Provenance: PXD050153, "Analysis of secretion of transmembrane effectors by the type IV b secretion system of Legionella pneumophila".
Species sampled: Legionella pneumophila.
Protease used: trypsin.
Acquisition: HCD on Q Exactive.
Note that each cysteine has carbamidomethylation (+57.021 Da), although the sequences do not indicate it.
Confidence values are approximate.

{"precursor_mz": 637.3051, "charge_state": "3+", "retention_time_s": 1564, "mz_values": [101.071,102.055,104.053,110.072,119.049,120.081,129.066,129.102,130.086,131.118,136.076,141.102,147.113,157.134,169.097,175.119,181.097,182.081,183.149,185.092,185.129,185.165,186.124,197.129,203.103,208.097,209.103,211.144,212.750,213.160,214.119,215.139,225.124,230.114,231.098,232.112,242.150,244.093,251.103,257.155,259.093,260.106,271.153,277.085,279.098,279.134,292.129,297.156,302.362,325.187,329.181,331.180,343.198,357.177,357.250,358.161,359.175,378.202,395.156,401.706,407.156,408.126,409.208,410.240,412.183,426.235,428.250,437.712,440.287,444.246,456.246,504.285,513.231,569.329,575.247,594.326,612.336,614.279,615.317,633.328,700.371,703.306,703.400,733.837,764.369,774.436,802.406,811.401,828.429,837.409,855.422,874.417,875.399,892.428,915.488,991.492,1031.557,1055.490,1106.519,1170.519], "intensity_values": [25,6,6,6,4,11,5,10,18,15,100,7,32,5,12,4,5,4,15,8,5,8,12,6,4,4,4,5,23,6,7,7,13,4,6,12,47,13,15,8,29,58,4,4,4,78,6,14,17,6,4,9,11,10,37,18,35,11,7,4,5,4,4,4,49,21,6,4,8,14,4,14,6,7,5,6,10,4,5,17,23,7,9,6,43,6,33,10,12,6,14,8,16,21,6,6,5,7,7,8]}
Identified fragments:
y1	147.113
y3	357.250
y4	504.285
y5	633.328
y6	764.369
y7	892.428
y8	1055.490
y9	1170.519
y12++	733.837
b2	242.150
b3	343.198
b4	444.246
b6	612.336
b8	855.422
y1-H2O	129.102
y1-NH3	130.086
y4-CH4SO	440.287
y5-CH4SO	569.329
y5-H2O	615.317
y6-CH4SO	700.371
y7-CH4SO	828.429
y7-H2O	874.417
y7-NH3	875.399
y7-H2O++	437.712
y8-CH4SO	991.492
y9-CH4SO	1106.519
b2-NH3	225.124
b3-H2O	325.187
b4-H2O	426.235
b6-H2O	594.326
b8-H2O	837.409
PAQ internal	297.156
QDY internal	407.156
MEM(+15.99) internal	408.126
PAQD internal	412.183
PAQDY internal	575.247
PAQDYQ internal	703.306
imm. Q	101.071
imm. E	102.055
imm. M	104.053
imm. Y	136.076
Leading candidate: LQTTPAQDYQMEM(+15.99)PIK
Certainty: secure, 99%
Modifications: oxidation on M13; Share of listed intensity explained: 51%; Bonds covered: 12 of 15; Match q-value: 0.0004; Residues whose order the peaks leave open: L1-Q2, P5-A6, P14-I15